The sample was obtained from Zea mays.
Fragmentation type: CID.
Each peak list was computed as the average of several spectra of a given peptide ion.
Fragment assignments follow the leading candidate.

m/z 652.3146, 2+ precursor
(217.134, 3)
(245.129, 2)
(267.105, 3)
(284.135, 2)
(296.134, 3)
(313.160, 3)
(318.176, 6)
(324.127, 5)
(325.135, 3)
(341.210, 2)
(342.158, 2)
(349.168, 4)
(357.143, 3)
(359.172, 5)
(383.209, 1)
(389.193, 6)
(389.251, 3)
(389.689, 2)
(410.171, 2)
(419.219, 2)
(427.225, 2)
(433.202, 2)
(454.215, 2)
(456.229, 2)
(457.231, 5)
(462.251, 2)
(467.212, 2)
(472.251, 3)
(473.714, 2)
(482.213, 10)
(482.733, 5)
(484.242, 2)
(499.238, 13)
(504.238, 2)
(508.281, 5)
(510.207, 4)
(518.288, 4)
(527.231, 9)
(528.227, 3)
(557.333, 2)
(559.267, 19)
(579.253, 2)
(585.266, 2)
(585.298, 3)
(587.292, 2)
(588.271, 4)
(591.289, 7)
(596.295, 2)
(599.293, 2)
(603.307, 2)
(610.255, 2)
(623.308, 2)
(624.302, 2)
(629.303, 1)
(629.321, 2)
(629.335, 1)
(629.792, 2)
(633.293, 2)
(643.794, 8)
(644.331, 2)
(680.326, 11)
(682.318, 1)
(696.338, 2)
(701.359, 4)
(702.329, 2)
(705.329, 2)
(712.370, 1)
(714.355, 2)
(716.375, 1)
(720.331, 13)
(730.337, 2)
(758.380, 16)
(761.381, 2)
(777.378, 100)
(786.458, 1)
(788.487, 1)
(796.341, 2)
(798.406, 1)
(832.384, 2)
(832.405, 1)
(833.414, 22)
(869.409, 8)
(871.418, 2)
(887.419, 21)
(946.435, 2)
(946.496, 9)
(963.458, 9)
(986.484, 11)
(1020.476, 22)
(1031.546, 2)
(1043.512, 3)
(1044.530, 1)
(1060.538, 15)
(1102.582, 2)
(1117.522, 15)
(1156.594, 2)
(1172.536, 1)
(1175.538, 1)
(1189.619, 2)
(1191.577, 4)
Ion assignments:
508.281 y4
623.308 y5
680.326 y6
777.378 y7
389.193 y7++
963.458 y8
1020.476 y9
1117.522 y10
559.267 y10++
284.135 b2
527.231 b4
796.341 b7
946.435 y8-NH3
473.714 y8-NH3++
313.160 a3
499.238 a4
643.794 parent-NH3++
610.255 int PGWPGD
389.689 y7++ M+1
528.227 b4 M+1
Top candidate: WPGWPGDSVFR - very high
Mods: none; Theoretical neutral mass: 1302.6146 Da; Matched intensity: 44%; Residues whose order the peaks leave open: S8-R11